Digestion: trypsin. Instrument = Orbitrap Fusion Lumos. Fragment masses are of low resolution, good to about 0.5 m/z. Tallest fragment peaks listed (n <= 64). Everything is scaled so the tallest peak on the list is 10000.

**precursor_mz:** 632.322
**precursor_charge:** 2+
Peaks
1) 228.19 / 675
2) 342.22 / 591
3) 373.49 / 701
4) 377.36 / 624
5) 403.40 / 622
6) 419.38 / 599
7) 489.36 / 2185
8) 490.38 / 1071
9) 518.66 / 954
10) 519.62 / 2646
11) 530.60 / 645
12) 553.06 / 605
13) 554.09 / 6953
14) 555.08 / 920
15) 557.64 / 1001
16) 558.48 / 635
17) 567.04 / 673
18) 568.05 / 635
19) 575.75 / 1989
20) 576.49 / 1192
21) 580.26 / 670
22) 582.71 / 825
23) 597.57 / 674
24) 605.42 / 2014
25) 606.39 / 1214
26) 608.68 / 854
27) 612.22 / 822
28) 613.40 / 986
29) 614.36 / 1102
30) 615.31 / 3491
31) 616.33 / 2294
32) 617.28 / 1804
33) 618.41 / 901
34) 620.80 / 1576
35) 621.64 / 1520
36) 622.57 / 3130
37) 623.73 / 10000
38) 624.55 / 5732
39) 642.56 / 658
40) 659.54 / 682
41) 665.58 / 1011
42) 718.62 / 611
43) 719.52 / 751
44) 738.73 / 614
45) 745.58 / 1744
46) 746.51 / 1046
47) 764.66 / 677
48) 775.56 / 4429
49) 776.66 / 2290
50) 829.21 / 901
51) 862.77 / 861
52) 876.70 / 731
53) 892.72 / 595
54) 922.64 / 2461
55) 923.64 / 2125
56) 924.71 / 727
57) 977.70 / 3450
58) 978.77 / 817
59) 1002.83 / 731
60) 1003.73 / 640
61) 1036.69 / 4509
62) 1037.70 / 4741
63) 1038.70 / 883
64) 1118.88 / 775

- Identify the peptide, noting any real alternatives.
  1. NLNFGLDLDSR (0.99)

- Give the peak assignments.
  y3 = 377.36, y4 = 490.38, y5 = 605.42, y6 = 718.62, y7 = 775.56, y8 = 922.64, y9 = 1036.69, b2 = 228.19, b3 = 342.22, b4 = 489.36, b6 = 659.54, b6-NH3 = 642.56, precursor-H2O^2 = 623.73, y7 M+1 = 776.66

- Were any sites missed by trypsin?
  No missed cleavages.

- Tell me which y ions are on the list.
  y3, y4, y5, y6, y7, y8 and y9.

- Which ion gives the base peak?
  The peak at m/z 623.73 is the ion precursor-H2O^2, which here means the whole peptide after loss of water.